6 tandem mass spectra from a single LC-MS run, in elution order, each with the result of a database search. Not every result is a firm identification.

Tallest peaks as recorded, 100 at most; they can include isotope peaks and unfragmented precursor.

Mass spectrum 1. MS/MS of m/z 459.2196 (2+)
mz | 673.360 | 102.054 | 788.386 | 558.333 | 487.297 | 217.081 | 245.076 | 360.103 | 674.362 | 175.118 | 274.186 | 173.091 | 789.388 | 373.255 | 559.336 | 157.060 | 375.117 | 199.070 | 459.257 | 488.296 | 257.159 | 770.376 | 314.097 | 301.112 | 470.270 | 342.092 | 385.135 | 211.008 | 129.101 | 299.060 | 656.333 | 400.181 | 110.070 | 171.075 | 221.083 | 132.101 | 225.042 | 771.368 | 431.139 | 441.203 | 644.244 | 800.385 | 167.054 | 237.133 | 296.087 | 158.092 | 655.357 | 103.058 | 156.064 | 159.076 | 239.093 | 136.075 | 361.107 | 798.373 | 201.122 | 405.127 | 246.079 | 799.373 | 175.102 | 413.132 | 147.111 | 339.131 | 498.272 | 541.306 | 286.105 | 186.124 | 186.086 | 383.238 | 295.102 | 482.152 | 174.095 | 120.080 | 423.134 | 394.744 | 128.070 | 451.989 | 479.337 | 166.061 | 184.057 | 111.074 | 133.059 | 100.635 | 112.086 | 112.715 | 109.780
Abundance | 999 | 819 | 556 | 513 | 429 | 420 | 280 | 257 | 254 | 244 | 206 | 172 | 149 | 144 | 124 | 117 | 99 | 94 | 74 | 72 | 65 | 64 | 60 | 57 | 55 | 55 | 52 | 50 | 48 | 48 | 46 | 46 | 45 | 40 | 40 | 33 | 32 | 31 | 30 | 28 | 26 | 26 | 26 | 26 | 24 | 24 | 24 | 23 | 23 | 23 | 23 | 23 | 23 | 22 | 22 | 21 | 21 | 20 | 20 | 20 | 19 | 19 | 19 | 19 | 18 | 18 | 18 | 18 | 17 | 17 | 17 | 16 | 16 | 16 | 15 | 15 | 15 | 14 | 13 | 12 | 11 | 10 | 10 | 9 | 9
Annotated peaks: none
Candidate peptides: no confident match

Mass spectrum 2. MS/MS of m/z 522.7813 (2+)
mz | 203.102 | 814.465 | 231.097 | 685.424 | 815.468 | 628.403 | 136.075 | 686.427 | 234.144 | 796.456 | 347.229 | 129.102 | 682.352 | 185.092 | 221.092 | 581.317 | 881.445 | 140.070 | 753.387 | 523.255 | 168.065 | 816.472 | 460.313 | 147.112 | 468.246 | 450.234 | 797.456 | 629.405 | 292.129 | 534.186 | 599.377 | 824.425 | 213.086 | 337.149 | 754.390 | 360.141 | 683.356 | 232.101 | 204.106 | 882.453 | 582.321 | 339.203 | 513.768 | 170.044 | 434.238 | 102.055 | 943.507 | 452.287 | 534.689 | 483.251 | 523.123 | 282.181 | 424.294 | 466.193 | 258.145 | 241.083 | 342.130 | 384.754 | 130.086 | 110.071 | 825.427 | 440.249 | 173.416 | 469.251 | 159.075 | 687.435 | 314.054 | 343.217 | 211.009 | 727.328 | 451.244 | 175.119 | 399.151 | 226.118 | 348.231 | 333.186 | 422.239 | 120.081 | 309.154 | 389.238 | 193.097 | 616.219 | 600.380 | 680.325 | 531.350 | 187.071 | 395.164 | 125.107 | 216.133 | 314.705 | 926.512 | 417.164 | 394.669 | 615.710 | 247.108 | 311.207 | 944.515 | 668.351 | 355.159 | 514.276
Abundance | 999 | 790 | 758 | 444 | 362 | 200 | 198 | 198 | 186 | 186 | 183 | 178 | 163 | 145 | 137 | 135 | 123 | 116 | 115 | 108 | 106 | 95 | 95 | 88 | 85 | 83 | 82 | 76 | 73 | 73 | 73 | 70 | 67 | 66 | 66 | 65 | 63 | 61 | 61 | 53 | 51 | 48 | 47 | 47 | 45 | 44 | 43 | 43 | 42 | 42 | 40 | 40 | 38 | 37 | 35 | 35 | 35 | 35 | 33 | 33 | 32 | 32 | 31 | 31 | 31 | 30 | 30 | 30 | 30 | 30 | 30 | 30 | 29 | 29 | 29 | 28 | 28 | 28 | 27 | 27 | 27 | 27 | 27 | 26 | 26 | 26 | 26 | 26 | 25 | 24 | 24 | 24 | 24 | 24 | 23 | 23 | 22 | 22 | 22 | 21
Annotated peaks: none
Candidate peptides: none found
A peptide near this m/z would explain some peaks: YGAATFTSAR (2+), giving y1 175.119, b2 221.092, b3 292.129, y3 333.186, y4 434.238, y6 682.352, y7 753.387, y8 824.425, y9 881.445

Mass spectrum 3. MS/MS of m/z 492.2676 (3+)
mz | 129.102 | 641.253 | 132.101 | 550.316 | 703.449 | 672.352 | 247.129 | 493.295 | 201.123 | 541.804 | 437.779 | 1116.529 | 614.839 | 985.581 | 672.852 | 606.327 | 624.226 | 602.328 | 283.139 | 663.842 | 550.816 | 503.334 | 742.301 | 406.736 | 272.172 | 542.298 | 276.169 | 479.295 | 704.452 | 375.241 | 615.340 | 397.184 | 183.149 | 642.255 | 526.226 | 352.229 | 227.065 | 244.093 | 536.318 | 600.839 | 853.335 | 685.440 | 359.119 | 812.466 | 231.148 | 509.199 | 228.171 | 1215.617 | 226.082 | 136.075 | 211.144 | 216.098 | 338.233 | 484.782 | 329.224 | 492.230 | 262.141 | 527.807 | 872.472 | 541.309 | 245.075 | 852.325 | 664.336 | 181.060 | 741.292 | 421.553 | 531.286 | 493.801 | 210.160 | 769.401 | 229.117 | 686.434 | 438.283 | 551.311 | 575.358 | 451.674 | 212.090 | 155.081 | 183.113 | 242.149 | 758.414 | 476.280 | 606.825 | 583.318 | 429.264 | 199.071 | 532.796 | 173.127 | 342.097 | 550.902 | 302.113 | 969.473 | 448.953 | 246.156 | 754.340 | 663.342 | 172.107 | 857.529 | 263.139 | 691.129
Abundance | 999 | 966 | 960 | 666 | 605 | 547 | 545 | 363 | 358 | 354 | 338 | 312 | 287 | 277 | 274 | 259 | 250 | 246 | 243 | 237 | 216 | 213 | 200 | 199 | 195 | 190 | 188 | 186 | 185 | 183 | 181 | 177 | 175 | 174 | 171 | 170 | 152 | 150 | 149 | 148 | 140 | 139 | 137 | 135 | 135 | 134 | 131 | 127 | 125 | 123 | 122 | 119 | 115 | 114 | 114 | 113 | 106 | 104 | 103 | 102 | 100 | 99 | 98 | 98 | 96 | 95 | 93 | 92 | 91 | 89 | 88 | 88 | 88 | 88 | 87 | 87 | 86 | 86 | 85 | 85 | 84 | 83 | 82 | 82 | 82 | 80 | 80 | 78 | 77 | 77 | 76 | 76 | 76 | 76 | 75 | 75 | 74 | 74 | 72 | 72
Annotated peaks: none
Candidate peptides: unknown

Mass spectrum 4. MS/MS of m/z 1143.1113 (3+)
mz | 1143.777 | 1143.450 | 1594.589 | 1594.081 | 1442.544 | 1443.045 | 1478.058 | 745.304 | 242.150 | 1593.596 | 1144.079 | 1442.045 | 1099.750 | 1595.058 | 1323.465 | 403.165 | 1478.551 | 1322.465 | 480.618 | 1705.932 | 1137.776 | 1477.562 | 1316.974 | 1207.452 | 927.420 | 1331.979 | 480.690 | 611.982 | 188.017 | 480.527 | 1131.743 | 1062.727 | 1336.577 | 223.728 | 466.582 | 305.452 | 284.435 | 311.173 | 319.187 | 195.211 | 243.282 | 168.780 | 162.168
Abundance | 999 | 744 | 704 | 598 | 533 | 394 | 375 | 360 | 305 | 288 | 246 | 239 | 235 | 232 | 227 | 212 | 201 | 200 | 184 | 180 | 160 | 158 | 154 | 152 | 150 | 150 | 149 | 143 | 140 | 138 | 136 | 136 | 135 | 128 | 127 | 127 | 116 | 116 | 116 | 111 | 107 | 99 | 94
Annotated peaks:
745.304 → y6
1207.452 → y10
1322.465 → y11
1442.045 → y24++
1477.562 → y25++
1593.596 → y27++
1062.727 → y27+++
242.150 → b2
403.165 → b3
1323.465 → y11 M+1
1442.544 → y24++ M+1
1443.045 → y24++ M+2
1478.058 → y25++ M+1
1478.551 → y25++ M+2
Candidate peptides:
1. IQC(cm)AAGYEQSEHNVC(cm)QDIDEC(cm)TAGTHNC(cm)R, probability 90%

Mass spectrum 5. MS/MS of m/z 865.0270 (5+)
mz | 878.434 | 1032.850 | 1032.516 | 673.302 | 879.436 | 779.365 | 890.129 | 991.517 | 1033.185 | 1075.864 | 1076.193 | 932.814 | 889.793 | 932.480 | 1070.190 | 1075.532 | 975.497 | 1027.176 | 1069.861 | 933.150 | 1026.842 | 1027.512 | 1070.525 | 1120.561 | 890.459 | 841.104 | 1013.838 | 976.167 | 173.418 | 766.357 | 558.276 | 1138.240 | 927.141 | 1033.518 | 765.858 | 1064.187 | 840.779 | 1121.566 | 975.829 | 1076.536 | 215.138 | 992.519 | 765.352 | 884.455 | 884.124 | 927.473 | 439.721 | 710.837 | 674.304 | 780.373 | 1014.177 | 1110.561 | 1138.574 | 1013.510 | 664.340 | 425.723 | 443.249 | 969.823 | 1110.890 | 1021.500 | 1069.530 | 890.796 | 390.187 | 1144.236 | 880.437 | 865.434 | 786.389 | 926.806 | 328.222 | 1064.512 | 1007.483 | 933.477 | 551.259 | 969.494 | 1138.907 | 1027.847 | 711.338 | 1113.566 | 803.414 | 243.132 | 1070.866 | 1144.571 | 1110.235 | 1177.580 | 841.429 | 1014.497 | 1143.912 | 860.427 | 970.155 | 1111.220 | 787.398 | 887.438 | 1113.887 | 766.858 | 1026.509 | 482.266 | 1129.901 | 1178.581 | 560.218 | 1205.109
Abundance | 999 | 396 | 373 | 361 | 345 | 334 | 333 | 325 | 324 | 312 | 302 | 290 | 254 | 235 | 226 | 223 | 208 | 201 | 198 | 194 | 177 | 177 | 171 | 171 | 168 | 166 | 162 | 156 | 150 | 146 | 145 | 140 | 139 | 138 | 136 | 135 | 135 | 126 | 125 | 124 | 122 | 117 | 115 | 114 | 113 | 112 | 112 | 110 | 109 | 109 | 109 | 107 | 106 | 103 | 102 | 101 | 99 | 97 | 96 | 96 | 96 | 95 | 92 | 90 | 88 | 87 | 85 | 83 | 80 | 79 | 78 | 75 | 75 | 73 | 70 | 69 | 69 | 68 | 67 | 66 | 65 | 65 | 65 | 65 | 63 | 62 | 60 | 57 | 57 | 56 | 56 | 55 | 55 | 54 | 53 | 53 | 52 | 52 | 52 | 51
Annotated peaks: none
Candidate peptides: not identified

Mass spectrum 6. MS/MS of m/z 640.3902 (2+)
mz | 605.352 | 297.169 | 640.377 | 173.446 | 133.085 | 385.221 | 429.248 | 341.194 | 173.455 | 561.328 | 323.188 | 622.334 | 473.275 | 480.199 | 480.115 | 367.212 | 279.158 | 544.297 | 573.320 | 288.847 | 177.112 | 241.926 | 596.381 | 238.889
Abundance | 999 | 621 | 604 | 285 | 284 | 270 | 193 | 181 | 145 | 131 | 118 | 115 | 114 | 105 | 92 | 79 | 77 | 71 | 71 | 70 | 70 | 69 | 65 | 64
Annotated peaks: none
Candidate peptides: no confident match

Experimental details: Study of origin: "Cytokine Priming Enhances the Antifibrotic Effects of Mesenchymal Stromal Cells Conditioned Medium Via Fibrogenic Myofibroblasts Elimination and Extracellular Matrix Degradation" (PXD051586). The sample was taken from Homo sapiens. The sample: strain: adipose-derived mesenchymal stromal cells; material: conditioned medium; treatment: none (resting); extract: proteins retained on 3 kDa filter. Digested with trypsin. MS/MS acquired on Orbitrap Fusion.